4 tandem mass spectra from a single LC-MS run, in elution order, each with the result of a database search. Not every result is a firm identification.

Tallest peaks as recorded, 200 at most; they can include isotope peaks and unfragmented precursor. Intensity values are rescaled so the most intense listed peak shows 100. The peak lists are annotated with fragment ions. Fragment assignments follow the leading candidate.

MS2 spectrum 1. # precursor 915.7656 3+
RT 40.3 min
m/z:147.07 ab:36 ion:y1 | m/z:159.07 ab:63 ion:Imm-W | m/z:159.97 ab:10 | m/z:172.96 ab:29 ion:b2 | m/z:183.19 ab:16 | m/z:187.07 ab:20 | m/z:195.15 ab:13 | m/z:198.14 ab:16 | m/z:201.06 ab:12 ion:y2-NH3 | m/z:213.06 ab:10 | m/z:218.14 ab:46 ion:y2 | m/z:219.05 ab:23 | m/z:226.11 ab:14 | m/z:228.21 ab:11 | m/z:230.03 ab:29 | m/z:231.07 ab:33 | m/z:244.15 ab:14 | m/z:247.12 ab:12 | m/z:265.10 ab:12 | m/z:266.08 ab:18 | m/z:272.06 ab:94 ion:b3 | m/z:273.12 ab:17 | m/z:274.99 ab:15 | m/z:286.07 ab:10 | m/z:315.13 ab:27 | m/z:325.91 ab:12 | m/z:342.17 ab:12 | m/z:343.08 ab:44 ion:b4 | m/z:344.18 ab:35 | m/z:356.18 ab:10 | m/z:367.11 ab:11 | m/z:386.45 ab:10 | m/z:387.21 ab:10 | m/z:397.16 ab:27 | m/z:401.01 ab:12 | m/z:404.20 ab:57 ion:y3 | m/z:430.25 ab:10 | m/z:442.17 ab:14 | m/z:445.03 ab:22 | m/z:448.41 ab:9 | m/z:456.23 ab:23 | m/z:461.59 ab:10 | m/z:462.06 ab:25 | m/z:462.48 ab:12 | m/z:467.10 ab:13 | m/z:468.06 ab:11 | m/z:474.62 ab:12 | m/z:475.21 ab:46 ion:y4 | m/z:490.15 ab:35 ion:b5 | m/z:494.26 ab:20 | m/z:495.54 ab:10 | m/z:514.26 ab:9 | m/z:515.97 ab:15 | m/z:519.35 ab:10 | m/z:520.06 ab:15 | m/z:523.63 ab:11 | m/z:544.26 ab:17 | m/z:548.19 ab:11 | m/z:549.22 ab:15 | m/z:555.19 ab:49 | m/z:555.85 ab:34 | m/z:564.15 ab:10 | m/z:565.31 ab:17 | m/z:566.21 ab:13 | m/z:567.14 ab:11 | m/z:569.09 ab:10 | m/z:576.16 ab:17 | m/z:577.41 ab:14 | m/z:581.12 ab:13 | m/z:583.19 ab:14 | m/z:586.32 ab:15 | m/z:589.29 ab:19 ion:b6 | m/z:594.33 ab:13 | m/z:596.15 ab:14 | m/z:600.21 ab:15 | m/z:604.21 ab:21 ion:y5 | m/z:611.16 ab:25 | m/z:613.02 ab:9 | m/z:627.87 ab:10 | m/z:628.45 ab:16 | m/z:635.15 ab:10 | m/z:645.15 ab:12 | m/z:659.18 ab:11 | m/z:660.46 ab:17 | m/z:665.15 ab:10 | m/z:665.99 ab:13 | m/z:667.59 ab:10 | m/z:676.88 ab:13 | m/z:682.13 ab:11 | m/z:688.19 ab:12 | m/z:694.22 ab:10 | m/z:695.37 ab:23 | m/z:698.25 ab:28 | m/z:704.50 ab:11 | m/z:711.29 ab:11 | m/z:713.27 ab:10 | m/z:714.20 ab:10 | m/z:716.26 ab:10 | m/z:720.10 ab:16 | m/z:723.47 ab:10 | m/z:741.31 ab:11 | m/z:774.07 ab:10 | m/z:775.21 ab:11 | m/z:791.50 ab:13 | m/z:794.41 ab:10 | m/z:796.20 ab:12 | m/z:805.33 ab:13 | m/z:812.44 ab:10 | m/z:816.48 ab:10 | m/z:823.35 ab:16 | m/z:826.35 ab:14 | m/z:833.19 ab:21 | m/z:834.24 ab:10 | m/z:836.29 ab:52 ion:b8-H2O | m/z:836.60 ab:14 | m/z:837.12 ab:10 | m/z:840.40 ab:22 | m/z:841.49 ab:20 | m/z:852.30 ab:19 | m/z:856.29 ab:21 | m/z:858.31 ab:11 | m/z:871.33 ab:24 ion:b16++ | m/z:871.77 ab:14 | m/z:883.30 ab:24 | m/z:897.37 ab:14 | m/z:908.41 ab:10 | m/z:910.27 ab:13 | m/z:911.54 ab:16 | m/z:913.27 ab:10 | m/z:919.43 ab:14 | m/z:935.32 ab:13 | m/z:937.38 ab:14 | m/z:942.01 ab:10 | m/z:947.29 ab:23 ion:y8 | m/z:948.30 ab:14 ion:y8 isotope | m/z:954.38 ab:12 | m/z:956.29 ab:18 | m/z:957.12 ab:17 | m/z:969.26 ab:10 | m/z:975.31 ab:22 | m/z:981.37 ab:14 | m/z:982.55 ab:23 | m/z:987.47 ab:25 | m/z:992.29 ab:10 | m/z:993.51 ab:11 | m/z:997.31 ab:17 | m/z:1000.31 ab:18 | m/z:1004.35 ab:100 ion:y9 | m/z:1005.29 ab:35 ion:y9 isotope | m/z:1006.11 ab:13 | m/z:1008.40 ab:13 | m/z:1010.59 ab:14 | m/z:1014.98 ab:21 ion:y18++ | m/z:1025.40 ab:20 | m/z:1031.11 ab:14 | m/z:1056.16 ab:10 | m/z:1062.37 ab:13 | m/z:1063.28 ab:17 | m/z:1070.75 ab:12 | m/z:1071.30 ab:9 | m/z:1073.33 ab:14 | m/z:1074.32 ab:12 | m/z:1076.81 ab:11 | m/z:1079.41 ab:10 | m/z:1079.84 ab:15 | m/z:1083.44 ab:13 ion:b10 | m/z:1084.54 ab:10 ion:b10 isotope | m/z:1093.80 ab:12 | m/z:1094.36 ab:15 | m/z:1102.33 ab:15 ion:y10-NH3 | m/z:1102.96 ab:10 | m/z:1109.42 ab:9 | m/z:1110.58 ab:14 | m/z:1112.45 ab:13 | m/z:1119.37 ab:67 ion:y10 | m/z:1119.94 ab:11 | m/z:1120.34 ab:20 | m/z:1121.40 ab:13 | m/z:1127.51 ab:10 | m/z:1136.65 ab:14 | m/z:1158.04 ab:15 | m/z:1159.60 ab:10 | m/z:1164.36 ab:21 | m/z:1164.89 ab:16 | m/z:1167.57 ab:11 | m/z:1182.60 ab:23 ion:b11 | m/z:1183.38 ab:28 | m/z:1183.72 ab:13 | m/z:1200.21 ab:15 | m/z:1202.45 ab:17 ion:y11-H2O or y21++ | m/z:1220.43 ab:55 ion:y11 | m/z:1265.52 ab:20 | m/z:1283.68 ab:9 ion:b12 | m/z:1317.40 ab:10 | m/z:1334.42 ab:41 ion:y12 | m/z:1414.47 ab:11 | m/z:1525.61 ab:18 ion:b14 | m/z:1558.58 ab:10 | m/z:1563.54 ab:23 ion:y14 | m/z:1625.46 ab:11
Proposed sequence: GDVAFVKHQTVTQNTN[Deamidated]GNNDEAWAK, very likely, 95%
Theoretical neutral mass: 2744.2790 Da
Mass error: -1.5 ppm
Intensity explained: 30%

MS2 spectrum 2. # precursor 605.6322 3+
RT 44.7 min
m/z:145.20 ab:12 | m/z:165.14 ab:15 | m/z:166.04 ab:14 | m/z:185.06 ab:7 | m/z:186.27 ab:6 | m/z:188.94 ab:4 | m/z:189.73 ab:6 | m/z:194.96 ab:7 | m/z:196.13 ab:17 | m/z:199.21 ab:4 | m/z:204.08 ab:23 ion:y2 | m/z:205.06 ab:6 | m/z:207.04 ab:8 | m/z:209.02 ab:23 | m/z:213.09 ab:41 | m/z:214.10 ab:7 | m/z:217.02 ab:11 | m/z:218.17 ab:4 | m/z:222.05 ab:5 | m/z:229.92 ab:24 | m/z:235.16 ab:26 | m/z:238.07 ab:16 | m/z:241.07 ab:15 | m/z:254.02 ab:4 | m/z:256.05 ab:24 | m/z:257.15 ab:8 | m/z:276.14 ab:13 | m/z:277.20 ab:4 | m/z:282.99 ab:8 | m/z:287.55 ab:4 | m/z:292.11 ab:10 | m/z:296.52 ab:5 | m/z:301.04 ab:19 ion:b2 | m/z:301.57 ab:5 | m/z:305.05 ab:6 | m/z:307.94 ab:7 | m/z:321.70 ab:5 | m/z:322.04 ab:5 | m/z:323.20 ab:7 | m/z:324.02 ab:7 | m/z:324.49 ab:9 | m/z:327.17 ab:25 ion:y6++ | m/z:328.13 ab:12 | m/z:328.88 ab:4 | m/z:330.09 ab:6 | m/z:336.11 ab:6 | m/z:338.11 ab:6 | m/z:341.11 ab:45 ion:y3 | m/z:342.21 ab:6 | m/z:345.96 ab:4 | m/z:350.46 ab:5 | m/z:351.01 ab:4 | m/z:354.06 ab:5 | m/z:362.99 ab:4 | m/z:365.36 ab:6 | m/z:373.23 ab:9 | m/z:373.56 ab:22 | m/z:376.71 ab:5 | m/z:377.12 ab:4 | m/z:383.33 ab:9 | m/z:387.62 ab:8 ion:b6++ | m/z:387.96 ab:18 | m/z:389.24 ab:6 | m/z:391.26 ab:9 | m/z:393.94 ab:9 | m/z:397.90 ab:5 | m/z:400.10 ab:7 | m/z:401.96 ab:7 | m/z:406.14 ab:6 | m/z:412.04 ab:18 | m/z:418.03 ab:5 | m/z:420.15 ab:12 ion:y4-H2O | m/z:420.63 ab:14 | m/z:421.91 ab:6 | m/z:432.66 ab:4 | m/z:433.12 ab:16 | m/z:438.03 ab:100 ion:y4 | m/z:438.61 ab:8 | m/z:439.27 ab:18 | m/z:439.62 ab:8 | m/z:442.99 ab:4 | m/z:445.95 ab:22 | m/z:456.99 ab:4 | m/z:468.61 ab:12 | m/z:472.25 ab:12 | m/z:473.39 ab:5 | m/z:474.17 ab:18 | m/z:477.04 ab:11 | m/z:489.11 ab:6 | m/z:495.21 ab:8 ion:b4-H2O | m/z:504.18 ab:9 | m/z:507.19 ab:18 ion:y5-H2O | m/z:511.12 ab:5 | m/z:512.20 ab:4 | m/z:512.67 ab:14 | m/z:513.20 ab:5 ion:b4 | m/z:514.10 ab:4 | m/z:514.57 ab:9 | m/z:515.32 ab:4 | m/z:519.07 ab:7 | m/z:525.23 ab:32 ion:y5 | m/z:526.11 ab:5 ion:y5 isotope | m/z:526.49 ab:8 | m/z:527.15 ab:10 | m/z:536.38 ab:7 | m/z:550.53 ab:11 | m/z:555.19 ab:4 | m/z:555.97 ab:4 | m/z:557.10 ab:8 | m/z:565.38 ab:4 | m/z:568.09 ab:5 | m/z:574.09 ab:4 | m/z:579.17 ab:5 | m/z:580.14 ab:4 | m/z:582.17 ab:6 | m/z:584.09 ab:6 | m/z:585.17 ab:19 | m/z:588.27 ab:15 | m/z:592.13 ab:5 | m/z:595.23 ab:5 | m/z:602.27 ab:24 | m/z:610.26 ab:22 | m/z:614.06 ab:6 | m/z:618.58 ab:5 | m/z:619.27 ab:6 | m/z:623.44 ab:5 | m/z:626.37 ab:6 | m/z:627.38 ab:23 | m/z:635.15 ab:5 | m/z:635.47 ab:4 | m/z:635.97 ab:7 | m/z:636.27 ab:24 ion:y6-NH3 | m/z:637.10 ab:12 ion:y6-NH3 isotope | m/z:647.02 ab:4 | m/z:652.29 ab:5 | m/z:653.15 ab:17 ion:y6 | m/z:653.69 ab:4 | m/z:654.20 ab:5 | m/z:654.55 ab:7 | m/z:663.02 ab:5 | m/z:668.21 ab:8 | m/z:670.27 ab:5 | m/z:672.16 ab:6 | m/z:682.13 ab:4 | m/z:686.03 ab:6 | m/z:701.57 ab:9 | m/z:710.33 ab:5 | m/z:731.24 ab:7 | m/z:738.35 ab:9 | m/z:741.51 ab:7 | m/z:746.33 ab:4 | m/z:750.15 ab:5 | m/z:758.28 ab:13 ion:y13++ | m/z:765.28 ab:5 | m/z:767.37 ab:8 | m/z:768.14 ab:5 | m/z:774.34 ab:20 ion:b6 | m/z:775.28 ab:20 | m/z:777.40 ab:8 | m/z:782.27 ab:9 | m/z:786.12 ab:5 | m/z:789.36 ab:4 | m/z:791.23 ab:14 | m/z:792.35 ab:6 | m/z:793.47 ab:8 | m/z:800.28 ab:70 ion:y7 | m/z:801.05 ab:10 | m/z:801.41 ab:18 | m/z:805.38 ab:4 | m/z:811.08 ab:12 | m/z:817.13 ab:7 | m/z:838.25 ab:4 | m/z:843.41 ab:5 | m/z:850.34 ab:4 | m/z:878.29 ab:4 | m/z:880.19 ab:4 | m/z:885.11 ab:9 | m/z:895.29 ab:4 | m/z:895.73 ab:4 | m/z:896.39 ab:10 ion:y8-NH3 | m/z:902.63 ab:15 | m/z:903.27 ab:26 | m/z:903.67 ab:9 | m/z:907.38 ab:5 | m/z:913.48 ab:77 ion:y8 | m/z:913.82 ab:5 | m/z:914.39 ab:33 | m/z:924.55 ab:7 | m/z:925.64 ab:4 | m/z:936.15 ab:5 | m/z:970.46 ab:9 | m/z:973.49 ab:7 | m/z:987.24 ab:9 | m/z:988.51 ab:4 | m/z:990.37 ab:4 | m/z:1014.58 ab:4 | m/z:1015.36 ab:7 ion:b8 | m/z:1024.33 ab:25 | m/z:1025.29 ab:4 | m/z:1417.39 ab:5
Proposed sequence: [Carbamidomethyl]-DKPDNFQLFQSPHGK, toss-up, 50% / DK[Carbamidomethyl]PDNFQLFQSPHGK, long shot, 10% / D[Carbamidomethyl]KPDNFQLFQSPHGK, long shot, 10% / something else, long shot, 30%
The fragments leave the site open.

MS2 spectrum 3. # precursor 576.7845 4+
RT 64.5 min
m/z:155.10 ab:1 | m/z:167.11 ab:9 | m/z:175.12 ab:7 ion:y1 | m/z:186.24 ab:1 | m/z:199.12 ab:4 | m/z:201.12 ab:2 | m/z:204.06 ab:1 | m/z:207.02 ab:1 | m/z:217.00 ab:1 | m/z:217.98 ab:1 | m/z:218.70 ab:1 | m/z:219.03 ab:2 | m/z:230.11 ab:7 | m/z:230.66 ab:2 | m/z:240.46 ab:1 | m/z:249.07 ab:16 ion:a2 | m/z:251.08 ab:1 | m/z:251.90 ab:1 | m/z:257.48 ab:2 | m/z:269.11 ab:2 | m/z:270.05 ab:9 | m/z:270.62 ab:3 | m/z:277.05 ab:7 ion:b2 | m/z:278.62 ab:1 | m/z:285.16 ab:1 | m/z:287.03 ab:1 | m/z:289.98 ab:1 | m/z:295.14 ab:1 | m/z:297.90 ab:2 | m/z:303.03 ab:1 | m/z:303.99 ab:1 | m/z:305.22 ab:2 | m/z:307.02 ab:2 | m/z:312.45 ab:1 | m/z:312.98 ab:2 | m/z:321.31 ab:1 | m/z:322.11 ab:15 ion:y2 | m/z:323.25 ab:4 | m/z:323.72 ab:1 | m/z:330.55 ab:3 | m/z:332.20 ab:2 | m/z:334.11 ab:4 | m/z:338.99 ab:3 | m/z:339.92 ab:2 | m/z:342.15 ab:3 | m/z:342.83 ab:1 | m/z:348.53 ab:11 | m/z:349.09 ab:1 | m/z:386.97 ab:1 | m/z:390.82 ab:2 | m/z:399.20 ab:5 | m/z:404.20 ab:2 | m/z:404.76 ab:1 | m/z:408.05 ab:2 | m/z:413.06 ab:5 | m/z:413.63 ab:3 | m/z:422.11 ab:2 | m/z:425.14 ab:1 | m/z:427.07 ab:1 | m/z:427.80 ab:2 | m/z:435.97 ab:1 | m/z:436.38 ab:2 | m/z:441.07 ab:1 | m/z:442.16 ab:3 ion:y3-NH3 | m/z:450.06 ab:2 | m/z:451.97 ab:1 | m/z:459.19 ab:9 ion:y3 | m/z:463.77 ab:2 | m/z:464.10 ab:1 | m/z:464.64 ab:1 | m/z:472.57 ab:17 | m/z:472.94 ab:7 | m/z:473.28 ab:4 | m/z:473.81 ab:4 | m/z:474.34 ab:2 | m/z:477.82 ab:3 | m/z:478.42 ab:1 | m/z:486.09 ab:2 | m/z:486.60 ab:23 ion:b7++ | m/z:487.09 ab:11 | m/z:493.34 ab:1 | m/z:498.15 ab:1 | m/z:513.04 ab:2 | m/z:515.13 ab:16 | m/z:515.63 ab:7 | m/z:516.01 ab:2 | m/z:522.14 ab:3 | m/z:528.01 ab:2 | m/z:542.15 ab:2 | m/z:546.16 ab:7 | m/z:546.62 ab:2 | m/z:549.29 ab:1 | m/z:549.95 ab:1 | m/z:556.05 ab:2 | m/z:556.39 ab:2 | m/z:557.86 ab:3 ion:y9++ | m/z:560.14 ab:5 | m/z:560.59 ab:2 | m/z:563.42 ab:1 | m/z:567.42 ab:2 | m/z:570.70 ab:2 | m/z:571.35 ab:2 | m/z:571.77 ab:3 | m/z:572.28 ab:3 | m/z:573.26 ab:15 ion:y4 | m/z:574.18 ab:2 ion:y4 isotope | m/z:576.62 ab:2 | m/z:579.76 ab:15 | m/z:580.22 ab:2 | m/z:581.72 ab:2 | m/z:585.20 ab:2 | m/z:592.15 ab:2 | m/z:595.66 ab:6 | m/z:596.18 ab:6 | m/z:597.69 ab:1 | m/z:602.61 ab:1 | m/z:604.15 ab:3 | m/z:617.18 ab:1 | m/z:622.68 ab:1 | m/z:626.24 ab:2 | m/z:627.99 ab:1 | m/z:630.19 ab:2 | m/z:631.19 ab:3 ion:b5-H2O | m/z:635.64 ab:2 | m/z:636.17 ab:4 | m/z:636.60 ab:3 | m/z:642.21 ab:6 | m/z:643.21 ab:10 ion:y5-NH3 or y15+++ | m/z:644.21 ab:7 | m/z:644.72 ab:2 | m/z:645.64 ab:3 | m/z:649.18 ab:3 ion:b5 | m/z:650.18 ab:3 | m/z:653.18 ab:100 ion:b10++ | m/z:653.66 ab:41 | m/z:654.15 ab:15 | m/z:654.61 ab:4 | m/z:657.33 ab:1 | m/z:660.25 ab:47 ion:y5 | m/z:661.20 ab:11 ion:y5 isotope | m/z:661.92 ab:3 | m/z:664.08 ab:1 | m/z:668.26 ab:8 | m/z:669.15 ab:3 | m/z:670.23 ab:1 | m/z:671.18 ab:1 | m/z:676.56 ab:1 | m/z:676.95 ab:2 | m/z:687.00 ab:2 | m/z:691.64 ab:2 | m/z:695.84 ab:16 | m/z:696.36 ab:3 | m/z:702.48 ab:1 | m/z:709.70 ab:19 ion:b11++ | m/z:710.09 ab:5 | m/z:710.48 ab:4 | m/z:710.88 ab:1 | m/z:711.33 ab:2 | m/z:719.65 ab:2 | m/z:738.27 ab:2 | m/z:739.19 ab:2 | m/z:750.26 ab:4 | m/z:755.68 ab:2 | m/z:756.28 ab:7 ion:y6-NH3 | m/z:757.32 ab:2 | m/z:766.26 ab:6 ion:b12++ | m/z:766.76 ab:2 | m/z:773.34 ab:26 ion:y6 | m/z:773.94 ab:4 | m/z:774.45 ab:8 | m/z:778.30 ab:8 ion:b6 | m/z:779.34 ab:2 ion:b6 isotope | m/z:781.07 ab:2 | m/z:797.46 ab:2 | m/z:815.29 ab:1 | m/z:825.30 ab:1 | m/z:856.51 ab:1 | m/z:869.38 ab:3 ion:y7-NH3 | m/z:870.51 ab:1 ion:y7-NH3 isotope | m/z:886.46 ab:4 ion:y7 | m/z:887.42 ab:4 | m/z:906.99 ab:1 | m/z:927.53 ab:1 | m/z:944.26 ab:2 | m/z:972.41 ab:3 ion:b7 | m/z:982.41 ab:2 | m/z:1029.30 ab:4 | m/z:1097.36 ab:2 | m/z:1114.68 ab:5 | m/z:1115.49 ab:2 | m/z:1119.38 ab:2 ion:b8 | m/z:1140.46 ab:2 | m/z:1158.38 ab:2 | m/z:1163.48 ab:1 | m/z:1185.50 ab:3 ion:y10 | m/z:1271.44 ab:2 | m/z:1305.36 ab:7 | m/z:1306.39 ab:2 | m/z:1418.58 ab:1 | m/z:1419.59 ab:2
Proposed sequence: FETDREH[Carbamidomethyl]FADLLLSNHFR, toss-up, 50% / [Carbamidomethyl]-FETDREHFADLLLSNHFR, long shot, 25% / FETDRE[Carbamidomethyl]HFADLLLSNHFR, long shot, 5% / something else, long shot, 20%
The fragments leave the site open.

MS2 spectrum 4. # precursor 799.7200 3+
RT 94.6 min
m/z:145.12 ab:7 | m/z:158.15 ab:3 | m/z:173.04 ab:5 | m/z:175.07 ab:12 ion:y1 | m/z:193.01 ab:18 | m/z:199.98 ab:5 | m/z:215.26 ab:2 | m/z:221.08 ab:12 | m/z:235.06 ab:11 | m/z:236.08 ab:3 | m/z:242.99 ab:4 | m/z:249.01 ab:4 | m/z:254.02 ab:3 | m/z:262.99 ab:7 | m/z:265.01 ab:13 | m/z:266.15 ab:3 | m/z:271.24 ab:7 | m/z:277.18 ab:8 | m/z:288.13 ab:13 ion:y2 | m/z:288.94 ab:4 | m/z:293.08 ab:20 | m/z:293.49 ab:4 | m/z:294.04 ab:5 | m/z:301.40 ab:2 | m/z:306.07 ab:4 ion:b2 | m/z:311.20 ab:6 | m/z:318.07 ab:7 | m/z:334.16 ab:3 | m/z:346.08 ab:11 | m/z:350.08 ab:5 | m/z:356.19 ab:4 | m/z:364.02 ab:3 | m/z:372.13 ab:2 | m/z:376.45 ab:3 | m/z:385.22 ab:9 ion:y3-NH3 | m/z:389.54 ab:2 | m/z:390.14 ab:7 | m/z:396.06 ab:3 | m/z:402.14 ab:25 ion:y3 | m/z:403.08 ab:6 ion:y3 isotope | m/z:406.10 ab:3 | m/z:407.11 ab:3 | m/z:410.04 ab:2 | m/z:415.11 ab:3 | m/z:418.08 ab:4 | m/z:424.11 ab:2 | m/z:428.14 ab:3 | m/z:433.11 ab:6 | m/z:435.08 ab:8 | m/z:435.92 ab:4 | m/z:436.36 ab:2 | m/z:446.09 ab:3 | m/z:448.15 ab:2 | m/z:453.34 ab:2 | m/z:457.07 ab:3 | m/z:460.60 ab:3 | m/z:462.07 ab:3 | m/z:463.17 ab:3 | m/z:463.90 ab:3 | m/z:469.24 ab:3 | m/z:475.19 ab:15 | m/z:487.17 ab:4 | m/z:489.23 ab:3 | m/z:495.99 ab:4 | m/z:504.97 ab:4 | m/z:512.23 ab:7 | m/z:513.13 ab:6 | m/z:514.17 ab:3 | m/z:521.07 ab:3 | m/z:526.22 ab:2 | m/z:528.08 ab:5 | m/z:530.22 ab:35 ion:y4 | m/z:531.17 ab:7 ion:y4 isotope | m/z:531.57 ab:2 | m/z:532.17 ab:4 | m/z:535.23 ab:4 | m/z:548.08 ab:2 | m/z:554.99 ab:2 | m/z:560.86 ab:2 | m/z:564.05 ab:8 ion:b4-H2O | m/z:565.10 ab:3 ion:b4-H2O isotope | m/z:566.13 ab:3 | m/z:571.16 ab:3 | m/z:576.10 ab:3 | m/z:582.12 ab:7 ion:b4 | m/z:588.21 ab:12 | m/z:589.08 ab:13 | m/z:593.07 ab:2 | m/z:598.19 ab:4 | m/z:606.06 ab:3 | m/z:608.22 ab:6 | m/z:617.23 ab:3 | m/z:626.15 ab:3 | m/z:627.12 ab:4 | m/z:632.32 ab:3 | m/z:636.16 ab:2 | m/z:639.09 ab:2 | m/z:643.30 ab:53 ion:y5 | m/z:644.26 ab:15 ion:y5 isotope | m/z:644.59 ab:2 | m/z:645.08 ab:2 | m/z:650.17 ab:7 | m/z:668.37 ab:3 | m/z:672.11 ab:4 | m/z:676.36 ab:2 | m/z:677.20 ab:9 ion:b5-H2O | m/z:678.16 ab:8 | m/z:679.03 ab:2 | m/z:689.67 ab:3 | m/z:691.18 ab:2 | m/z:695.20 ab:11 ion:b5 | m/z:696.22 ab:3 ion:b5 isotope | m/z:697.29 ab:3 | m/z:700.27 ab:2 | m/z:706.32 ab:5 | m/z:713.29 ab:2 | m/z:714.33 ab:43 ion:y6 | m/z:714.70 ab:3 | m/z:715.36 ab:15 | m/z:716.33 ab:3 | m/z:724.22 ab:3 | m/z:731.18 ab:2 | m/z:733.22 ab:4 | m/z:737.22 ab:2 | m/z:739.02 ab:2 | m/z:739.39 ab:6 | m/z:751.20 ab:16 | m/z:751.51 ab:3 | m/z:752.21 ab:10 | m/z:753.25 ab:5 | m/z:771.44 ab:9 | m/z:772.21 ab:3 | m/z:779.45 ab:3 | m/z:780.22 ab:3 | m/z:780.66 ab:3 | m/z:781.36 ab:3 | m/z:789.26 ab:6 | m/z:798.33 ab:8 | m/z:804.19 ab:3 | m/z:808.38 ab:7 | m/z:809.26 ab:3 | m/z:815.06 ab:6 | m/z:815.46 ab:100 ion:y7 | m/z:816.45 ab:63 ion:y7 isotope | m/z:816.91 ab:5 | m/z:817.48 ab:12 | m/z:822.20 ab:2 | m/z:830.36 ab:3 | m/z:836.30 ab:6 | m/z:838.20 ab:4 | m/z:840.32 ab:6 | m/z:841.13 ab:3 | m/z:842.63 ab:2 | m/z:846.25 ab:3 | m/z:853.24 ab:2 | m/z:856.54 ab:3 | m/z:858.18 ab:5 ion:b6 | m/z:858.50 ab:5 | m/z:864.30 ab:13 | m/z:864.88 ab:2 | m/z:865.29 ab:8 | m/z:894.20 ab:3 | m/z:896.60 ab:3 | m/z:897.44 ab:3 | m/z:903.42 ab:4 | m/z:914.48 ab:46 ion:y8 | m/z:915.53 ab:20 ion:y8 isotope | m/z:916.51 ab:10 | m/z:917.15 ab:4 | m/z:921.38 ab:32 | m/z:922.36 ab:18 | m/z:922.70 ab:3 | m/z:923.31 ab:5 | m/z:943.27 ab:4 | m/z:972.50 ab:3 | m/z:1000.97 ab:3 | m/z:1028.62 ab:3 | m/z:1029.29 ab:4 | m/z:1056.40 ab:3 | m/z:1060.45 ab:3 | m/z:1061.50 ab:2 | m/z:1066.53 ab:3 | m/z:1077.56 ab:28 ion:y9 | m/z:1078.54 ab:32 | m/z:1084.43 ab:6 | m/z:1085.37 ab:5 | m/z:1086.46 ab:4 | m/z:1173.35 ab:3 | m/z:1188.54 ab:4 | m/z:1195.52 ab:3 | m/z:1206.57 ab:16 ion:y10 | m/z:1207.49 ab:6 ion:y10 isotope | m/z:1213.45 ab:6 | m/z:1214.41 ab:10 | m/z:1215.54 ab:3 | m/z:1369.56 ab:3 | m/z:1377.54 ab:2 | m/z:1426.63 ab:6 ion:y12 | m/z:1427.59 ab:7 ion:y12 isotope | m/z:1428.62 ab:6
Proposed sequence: [Carbamyl]-M[Oxidation]DFELYLGYEYVTALQNLR, toss-up, 45% / something else, toss-up, 55%

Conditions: The proteins had been digested by trypsin. Tandem mass spectra were obtained by HCD. The fragment scans are low resolution (about ±0.5 m/z).